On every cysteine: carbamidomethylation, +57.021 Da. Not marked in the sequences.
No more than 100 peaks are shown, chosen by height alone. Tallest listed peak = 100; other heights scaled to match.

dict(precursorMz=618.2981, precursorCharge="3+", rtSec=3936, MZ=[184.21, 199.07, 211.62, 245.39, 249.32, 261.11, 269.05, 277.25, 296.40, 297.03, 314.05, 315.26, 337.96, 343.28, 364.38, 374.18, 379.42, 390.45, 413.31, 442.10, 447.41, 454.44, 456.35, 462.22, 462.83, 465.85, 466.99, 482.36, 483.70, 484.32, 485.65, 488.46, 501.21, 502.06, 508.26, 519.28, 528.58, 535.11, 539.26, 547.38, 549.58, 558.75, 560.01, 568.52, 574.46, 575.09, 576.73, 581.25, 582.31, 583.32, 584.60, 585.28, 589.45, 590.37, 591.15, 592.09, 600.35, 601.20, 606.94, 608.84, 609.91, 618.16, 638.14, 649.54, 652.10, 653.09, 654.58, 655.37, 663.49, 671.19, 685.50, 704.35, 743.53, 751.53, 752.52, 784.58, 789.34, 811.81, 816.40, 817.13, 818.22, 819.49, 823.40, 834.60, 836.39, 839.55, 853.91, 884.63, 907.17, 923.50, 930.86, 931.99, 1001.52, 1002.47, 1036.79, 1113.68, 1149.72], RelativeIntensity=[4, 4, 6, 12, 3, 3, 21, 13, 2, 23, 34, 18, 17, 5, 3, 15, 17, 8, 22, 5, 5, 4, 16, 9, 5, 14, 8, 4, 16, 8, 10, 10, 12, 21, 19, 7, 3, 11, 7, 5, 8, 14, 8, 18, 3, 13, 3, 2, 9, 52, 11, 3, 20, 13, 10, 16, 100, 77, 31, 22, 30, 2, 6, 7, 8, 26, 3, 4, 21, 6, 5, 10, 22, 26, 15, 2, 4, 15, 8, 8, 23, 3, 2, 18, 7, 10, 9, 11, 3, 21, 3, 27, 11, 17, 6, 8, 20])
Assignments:
923.50	y(8)+
462.22	y(8)++
1036.79	y(9)+
1149.72	y(10)+
818.22	y(14)++
589.45	b(5)+
704.35	b(6)+
465.85	b(8)++
1001.52	b(9)+
558.75	b(10)++
853.91	b(15)++ or y(15)++
Best candidate: M[Oxidation]AAWLDLIADEFEANK
Confidence: 0.90
Elemental formula: C83H125N19O27S | Share of listed intensity explained: 12% | Bond coverage: 7 of 15 | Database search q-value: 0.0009 | Observed mass: 1851.872 Da | Order not fixed by the main ion series: M1-A2, A3-L5, E11-K16

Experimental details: The sample was prepared from Verticillium longisporum. Sample conditions: strain: Vl43; material: culture supernatant (exoproteome); medium: simulated xylem medium; time: 4 days in test medium after 4 days pre-culture. The proteins underwent trypsin digestion. The measurements used LTQ Orbitrap Velos as the mass spectrometer and CID for fragmentation. Fragment masses are of low resolution, good to about 0.5 m/z.